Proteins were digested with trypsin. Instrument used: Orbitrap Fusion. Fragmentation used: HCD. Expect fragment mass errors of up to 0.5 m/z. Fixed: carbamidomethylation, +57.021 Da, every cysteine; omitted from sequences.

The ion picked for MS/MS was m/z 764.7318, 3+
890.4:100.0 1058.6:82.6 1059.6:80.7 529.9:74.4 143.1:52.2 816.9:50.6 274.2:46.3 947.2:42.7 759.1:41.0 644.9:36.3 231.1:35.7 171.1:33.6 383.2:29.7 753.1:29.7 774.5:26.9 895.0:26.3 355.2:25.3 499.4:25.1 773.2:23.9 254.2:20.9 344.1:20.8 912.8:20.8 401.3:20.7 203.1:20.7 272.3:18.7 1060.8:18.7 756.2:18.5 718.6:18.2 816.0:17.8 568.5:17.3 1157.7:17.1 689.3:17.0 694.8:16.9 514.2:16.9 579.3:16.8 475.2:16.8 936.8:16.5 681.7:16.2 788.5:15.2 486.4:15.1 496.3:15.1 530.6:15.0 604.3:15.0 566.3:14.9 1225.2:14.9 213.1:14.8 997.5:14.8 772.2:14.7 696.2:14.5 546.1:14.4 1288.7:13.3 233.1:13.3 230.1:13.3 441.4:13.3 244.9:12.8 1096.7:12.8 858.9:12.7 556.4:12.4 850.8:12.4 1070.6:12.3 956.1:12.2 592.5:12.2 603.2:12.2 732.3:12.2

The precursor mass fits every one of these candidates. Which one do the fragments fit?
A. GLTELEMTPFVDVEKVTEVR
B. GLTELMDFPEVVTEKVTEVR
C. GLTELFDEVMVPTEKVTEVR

The answer is GLTELFDEVMVPTEKVTEVR, option C. Matched b and y fragment ions: 10 for A, 13 for B and 18 for C.

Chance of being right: 99%
Explained peaks:
274.2: y2+
603.2: y5+
1058.6: y9+
529.9: y9++
1157.7: y10+
579.3: y10++
1288.7: y11+
644.9: y11++
694.8: y12++
816.9: y14++
890.4: y15++
171.1: b2+
272.3: b3+
401.3: b4+
514.2: b5+
568.5: b10++
895.0: b16++
254.2: b3-H2O+
383.2: b4-H2O+
496.3: b5-H2O+
143.1: a2+
486.4: y4-H2O+ or a5+